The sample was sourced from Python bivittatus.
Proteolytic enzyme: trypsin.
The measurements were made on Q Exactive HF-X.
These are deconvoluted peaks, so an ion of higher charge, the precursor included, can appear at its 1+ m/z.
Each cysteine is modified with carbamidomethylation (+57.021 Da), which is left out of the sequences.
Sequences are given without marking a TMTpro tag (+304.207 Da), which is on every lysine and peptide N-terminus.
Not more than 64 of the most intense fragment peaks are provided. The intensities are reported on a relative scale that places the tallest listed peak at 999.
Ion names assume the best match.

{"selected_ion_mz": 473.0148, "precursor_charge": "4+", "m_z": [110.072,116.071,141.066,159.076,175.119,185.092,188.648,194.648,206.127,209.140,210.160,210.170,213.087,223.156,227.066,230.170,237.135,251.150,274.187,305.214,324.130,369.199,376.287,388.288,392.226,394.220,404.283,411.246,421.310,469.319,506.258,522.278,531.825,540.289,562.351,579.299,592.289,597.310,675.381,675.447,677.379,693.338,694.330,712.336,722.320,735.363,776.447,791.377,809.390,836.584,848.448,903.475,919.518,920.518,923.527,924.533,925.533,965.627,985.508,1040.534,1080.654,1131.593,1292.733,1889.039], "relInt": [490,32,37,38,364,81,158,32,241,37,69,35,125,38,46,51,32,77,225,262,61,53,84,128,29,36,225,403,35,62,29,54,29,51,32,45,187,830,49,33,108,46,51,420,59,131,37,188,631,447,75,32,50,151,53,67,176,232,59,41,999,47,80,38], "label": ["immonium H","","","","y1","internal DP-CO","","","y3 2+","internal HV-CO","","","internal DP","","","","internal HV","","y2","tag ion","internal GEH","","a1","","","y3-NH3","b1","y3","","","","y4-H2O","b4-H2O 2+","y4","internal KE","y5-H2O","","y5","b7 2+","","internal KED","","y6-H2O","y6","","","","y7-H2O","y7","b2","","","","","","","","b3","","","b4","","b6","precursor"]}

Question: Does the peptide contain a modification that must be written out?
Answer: The answer is no.

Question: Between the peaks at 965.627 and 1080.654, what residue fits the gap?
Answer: Gap 115.027: aspartate (D), residue mass 115.027.

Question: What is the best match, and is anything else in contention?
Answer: VKEDPDGEHVR
Conf.: 99%

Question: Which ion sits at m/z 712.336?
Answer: m/z 712.336, ion y6, the last 6 residues (DGEHVR), charge 1+.

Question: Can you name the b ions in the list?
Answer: b1, b2, b3, b4, b6 and b7.

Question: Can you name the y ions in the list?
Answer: y1, y2, y3, y4, y5, y6 and y7.

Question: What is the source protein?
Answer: Heterogeneous nuclear ribonucleoprotein M isoform X1 (HNRNPM, A0A9F2R6X1), residues 40 to 50.